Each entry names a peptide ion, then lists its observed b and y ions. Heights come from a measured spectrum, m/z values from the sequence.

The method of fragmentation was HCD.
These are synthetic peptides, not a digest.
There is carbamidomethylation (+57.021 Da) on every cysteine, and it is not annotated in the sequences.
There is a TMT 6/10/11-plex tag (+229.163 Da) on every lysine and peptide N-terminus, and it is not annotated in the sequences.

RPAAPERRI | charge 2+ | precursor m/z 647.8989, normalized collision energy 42
288.203 49 y2+
313.203 14 b4++
386.271 100 b1+
444.304 18 y3+
504.301 29 b7++
582.352 71 b8++
625.398 18 b4+
851.494 37 b6+
909.526 45 y8+
1007.595 12 b7+

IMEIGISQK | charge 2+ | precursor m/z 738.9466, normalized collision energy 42
343.254 100 b1+
376.276 52 y1+
474.295 42 b2+
504.334 17 y2+
591.366 41 y3+
603.337 77 b3+
704.450 8 y4+
716.421 18 b4+
761.472 26 y5+
773.443 35 b5+
874.556 11 y6+
886.527 10 b6+
973.559 5 b7+
1003.599 6 y7+
1101.618 1 b8+
1134.639 9 y8+

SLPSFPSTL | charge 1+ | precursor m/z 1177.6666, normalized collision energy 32
233.150 4 y2+
317.202 47 b1+
320.182 3 y3+
417.234 37 y4+
430.286 100 b2+
527.339 5 b3+
564.303 10 y5+
614.371 55 b4+
748.388 26 y7+
761.440 78 b5+
858.492 3 b6+
861.472 6 y8+
945.524 7 b7+
1046.572 5 b8+

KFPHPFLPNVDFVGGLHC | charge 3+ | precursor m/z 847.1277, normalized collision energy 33
179.048 23 y1+
316.107 76 y2+
367.752 14 b2++
429.191 6 y3+
484.808 100 b4++
486.213 9 y4+
533.334 13 b5++
543.234 32 y5+
587.428 11 b1+
606.868 76 b6++
607.785 7 y11++
642.303 10 y6+
663.410 95 b7++
734.497 10 b2+
768.958 11 b9++
786.387 6 y14++
789.371 18 y7+
818.492 12 b10++
876.006 53 b11++
904.398 8 y8+
949.540 30 b12++
968.608 48 b4+
999.074 19 b13++
1027.585 10 b14++
1056.096 25 b15++
1112.638 15 b16++
1212.729 6 b6+
1214.562 42 y11+
1325.813 10 b7+
1327.646 5 y12+